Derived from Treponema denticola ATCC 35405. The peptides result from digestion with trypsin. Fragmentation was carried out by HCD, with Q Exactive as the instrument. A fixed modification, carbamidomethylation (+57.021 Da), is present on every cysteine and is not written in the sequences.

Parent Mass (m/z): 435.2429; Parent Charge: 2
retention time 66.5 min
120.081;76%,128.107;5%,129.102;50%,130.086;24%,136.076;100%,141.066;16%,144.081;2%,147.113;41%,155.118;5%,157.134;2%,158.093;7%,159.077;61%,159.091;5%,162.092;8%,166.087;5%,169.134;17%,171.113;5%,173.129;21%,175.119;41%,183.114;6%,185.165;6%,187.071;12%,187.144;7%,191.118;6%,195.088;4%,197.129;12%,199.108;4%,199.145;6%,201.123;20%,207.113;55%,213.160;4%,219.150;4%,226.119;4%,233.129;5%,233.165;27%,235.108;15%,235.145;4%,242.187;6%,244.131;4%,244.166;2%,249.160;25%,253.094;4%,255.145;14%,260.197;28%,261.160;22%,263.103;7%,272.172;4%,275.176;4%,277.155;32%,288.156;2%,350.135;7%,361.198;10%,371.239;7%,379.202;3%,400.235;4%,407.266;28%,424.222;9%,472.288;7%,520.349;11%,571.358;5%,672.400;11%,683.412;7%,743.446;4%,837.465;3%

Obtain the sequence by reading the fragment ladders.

A neutral mass of 868.471 Da follows from the precursor at m/z 435.2429 with charge 2+.

The y ions, taken from the C-terminus, build up from water plus a proton (19.018):
y1 147.113: +128.095 = K
y2 260.197: +113.084 = L/I
y3 407.266: +147.069 = F
y4 520.349: +113.083 = L/I
y5 683.412: +163.063 = Y
MH+ exceeds the last y ion by 186.07, corresponding to a gap, perhaps W, or A + D, or E + G

Reading from the N-terminal end, the b series starts at a proton (1.007):
b 187.071: +186.064 = a gap, perhaps W, or A + D, or E + G
b 350.135: +163.064 = Y

Partial sequence: [gap 186.064]YLFLK. Any L could be I.

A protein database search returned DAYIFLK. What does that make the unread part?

The gap of 186.064 is DA, calculated 186.064.
Peptide mass: 868.469 Da (calculated).

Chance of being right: 0.98
Labelled peaks: 147.113: y1, 260.197: y2, 407.266: y3, 520.349: y4, 683.412: y5, 187.071: b2, 350.135: b3, 129.102: y1-H2O, 130.086: y1-NH3, 242.187: y2-H2O, 159.077: a2, 207.113: int AY-CO, 233.165: int IF-CO, 235.108: int AY, 249.160: int YI-CO, 261.160: int IF, 277.155: int YI, 424.222: int YIF, 120.081: imm(F), 136.076: imm(Y)